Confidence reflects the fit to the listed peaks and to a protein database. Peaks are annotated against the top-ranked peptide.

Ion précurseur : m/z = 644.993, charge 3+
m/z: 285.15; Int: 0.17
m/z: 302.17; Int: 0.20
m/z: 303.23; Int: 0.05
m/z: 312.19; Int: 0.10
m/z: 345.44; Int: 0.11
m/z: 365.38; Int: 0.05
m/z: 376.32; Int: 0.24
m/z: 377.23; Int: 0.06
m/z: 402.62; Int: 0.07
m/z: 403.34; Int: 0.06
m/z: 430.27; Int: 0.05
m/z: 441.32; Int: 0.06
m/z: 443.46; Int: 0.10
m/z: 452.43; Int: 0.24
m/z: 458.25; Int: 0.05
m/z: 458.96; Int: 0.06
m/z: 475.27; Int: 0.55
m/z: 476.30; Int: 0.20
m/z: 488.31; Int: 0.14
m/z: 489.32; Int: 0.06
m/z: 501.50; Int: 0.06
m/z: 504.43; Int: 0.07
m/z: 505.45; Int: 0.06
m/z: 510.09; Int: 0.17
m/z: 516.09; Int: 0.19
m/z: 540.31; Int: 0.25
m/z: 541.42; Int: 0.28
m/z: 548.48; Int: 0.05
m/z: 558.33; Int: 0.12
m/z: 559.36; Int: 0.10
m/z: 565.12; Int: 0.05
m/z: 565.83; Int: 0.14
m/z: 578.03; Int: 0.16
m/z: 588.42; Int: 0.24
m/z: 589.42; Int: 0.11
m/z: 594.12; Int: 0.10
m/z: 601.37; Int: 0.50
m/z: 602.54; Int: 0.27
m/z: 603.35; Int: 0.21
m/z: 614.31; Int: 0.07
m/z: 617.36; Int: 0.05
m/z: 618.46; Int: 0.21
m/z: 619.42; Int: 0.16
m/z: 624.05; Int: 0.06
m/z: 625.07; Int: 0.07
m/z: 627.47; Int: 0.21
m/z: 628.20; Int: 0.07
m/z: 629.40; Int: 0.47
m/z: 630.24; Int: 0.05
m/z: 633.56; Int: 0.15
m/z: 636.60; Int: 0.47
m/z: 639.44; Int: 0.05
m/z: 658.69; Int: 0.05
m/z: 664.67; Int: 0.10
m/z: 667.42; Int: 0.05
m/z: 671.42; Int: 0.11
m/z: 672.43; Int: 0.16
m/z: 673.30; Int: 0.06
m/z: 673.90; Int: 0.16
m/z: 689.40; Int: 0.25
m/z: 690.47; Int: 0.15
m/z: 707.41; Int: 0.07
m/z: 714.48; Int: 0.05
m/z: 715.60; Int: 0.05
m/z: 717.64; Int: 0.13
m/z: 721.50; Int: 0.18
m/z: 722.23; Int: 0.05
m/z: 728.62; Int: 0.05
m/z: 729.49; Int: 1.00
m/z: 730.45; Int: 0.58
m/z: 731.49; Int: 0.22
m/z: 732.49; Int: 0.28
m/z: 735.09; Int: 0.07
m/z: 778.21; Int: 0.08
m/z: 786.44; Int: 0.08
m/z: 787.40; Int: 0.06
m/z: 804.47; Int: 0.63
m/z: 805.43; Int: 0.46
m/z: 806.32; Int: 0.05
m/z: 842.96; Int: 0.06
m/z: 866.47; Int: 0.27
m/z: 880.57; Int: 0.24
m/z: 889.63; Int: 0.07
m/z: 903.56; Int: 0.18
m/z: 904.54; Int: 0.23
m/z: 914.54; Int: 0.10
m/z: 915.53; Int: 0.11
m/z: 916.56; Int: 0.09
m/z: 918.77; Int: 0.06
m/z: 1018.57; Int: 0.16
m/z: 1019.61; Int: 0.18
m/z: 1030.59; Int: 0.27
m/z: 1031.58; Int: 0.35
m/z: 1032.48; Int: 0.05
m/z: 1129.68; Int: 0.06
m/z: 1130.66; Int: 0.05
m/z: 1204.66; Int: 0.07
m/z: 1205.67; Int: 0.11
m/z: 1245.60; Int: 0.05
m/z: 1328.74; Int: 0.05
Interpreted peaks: 312.19 y2 +HR | 475.27 y3 +Y | 588.42 y4 +I | 689.40 y5 +T | 345.44 y5^2+ | 804.47 y6 +D | 903.56 y7 +V | 452.43 y7^2+ | 302.17 y7^3+ | 1018.57 y8 +D | 510.09 y8^2+ | 1204.66 y9 +W | 488.31 b2 +[TMT6plex]-EE | 601.37 b3 +I | 729.49 b4 +Q | 915.53 b5 +W | 1030.59 b6 +D | 516.09 b6^2+ | 1129.68 b7 +V | 671.42 y5-H2O | 672.43 y5-NH3 | 786.44 y6-H2O | 443.46 y7-H2O^2+ | 476.30 y3 iso1 | 489.32 b2 iso1 | 589.42 y4 iso1 | 690.47 y5 iso1 | 730.45 b4 iso1
Peptide call: [TMT6plex]-EEIQWDVDTIYHR
Chance of being right: 99%
Mods: a TMT 6/10/11-plex tag on the N-terminus
Formula: C84[13C]4H130N21[15N]O27
Explained intensity: 43%
Bond coverage: 10 of 12
From protein: Capping protein, Arp2/3 and myosin-I linker protein 2 (CARMIL2, Q6F5E8)
Protein positions: 175-187
Protein's organism: Homo sapiens
Measured neutral mass: 1931.957 Da

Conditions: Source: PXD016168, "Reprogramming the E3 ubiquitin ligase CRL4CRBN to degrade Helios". The biological material was derived from Homo sapiens. Sample conditions: run type: fraction series; strain: Jurkat; material: cells; health: T-cell acute lymphoblastic leukemia cell line; time: 4 hours; tmt channels: vehicle (DMSO) x3, ALV1 1 µM, ALV2 1 µM; fraction: 13. The protease here was trypsin. The peptide ions were fragmented by CID; the mass spectrometer was Orbitrap Fusion Lumos. Fragments were measured at unit resolution, so match them within 0.5 m/z.